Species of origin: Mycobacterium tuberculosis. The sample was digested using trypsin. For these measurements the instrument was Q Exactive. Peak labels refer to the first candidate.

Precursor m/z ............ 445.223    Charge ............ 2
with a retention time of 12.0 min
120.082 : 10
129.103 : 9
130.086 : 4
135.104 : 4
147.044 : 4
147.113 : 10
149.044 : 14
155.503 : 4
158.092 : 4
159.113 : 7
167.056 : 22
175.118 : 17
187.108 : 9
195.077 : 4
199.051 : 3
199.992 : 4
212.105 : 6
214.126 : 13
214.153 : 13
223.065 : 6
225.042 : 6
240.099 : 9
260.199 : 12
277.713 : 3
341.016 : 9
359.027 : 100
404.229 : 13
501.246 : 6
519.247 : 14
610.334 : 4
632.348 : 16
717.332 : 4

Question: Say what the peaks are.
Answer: 175.118 -> y1 +R; 404.229 -> y3 +QT; 519.247 -> y4 +D; 632.348 -> y5 +I; 158.092 -> y1-NH3; 501.246 -> y4-H2O; 240.099 -> b2-H2O

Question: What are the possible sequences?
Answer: QEIDQTR
Confidence in the match: 98%

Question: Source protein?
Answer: DUF3618 domain-containing protein (A4S10_02643, A0A045K0L1), residues 11 to 17.

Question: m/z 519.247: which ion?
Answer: m/z 519.247 corresponds to y4, i.e. the last 4 residues (DQTR), charge 1+.